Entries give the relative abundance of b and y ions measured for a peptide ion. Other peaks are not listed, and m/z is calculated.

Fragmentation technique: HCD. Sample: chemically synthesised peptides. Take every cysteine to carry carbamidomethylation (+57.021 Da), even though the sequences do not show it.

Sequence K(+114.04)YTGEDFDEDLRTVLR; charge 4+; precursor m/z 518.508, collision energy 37
136.074 250 immonium Y
175.119 370 y1
288.203 150 y2
379.256 999 y6 2+
406.208 190 b2
436.769 160 y7 2+
488.319 110 y4
501.291 470 y8 2+
507.256 130 b3
558.804 969 y9 2+
564.278 140 b4
632.338 509 y10 2+
689.852 410 y11 2+
693.320 60 b5
782.884 170 y13 2+
808.347 130 b6

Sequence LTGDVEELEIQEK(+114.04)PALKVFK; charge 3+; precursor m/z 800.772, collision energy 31
147.113 160 y1
197.128 130 y3 2+
215.139 569 b2
294.181 220 y2
387.187 210 b4
393.250 160 y3
486.256 110 b5
521.345 150 y4
615.298 130 b6
634.429 80 y5
707.924 120 y11 2+
744.341 130 b7
772.446 120 y12 2+
802.519 999 y7
828.988 160 y13 2+
893.509 200 y14 2+
958.030 370 y15 2+
1007.565 170 y16 2+
1044.656 300 y8
1065.078 120 y17 2+
1093.589 509 y18 2+
1144.113 260 y19 2+
1173.699 310 y9
1301.758 350 y10
1414.842 280 y11
1543.884 130 y12

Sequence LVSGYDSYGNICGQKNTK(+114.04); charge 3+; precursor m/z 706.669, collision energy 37
213.160 979 b2
261.156 999 y1
300.192 60 b3
362.203 749 y2
476.246 340 y3
604.341 729 y4
617.304 60 y10 2+
635.304 60 b6
732.400 210 y5
789.421 599 y6
949.452 879 y7
1062.536 240 y8
1176.579 190 y9
1233.600 270 y10
1396.664 100 y11

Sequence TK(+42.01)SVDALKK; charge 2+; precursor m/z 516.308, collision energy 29
147.113 170 y1
272.160 430 b2
275.208 110 y2
359.193 90 b3
388.292 30 y3
458.261 30 b4
459.329 90 y4
465.785 220 y8 2+
573.288 40 b5
574.356 100 y5
673.424 100 y6
757.409 20 b7
760.456 999 y7
885.504 10 b8
930.562 40 y8

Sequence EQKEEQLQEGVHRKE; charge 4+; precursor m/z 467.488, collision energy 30
148.060 42 y1
258.108 106 b2
276.155 85 y2
285.161 213 y4 2+
328.174 42 y8 3+
334.696 42 y5 2+
363.206 404 y6 2+
365.868 85 y9 3+
427.728 638 y7 2+
432.257 191 y3
479.232 191 b12 3+
491.757 808 y8 2+
515.246 106 b4
537.281 340 y13 3+
548.299 999 y9 2+
569.315 425 y4
573.964 85 b14 3+
612.328 106 y10 2+
676.849 42 y11 2+
725.405 276 y6
741.371 85 y12 2+
772.347 21 b6
854.448 191 y7
982.506 21 y8

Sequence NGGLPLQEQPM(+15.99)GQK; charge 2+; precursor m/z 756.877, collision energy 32
147.113 90 y1
172.072 460 b2
229.093 999 b3
275.171 10 y2
332.193 60 y3
342.177 100 b4
439.230 30 b5
481.224 20 y8 2+
576.281 400 y5
586.292 320 y10 2+
642.834 20 y11 2+
671.345 20 y12 2+
704.340 70 y6
833.382 130 y7
961.441 130 y8
1074.525 60 y9
1171.578 509 y10
1284.662 20 y11

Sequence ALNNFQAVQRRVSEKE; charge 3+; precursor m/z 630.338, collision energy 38
148.060 120 y1
185.128 180 b2
276.155 80 y2
299.171 40 b3
405.198 10 y3
492.230 30 y4
516.283 10 y8 2+
565.817 20 y9 2+
591.298 10 y5
601.336 120 y10 2+
665.365 240 y11 2+
738.900 270 y12 2+
747.400 30 y6
795.921 360 y13 2+
807.429 20 b14 2+
852.942 999 y14 2+
871.476 30 b15 2+
909.484 90 y15 2+

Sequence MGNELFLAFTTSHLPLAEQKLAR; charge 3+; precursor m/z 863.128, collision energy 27
175.119 33 y1
189.069 49 b2
303.112 115 b3
408.240 16 y7 2+
432.155 213 b4
513.309 82 y9 2+
545.239 147 b5
638.380 33 y11 2+
681.896 16 y12 2+
692.307 82 b6
725.345 33 b13 2+
732.420 65 y13 2+
744.436 33 y6
782.944 180 y14 2+
805.391 49 b7
856.478 377 y15 2+
876.428 33 b8
891.997 737 y16 2+
948.539 672 y17 2+
1022.073 999 y18 2+
1025.610 328 y9
1078.615 426 y19 2+
1138.694 33 y10
1143.136 98 y20 2+
1200.158 49 y21 2+
1228.668 147 y22 2+
1275.753 16 y11